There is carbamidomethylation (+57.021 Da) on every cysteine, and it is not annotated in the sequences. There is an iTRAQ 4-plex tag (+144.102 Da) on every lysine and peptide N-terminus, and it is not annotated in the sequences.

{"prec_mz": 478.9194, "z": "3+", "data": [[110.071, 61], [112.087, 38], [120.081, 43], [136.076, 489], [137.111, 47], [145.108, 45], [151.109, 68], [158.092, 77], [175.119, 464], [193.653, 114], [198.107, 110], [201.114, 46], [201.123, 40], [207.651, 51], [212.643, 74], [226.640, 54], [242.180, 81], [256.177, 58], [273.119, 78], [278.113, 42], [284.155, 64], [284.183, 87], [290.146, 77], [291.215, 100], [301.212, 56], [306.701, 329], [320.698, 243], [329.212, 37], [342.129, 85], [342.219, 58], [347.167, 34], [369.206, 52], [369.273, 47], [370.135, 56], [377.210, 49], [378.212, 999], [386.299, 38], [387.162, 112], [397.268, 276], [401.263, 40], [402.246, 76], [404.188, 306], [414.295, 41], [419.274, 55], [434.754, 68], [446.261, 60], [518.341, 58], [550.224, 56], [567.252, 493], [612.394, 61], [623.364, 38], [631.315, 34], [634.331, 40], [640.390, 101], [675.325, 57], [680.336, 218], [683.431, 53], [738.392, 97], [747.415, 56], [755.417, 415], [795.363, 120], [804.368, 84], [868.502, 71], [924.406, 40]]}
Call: RLPEDLYNDR [secure]
Chemical formula: C59[13C]3H99N18[15N]O20; Calculated monoisotopic mass: 1433.7385 Da; Mass error: -1.5 ppm; Intensity explained: 72%; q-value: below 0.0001; From protein: Cytochrome b-c1 complex subunit 7 (Uqcrb, Q9D855); Protein positions: 50-59; Organism: Mus musculus; Observed mass: 1433.736 Da
Ion assignments: 175.12 y1 | 290.15 y2 | 404.19 y3 | 567.25 y4 | 680.34 y5 | 795.36 y6 | 924.41 y7 | 301.21 b1 | 151.11 b1 2+ | 414.30 b2 | 207.65 b2 2+ | 256.18 b3 2+ | 640.39 b4 | 320.70 b4 2+ | 755.42 b5 | 378.21 b5 2+ | 868.50 b6 | 434.75 b6 2+ | 158.09 y1-NH3 | 273.12 y2-NH3 | 387.16 y3-NH3 | 550.22 y4-NH3 | 397.27 b2-NH3 | 623.36 b4-NH3 | 738.39 b5-NH3 | 369.21 b5-H2O 2+ | 386.30 a2 | 612.39 a4 | 278.11 internal YN | 342.13 internal PED | 112.09 immonium R-NH3 | 136.08 immonium Y | 145.11 intact tag

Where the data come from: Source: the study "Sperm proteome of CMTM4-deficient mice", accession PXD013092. The biological material was derived from Mus musculus. Digest: trypsin. Measured on Q Exactive.